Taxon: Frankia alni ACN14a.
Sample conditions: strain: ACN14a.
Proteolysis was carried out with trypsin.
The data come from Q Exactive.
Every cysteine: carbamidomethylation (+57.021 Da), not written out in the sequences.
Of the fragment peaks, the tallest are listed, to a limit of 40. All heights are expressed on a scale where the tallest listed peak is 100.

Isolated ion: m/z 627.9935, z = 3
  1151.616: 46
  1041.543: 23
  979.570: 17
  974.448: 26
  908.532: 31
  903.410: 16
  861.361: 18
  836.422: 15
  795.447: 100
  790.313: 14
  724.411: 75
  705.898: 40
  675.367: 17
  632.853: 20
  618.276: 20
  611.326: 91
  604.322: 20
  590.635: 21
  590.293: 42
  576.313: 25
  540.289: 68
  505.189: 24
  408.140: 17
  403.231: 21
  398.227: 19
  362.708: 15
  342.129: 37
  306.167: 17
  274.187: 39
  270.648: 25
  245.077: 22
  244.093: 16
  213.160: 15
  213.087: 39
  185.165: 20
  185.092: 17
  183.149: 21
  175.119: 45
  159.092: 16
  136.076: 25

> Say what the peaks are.
- 175.12: y1
- 274.19: y2
- 403.23: y3
- 540.29: y4
- 270.65: y4++
- 611.33: y5
- 306.17: y5++
- 724.41: y6
- 362.71: y6++
- 795.45: y7
- 398.23: y7++
- 908.53: y8
- 979.57: y9
- 1151.62: y11
- 576.31: y11++
- 632.85: y12++
- 836.42: y15++
- 618.28: b5
- 903.41: b8
- 974.45: b9
- 183.15: a2
- 185.09: int(PD-CO)
- 213.09: int(PD)
- 244.09: int(GDA)
- 245.08: int(DE)
- 342.13: int(PDE)
- 408.14: int(DEY)
- 505.19: int(PDEY)
- 136.08: immonium Y

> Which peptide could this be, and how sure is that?
1. LPDEYLGDALALAHEVR	99%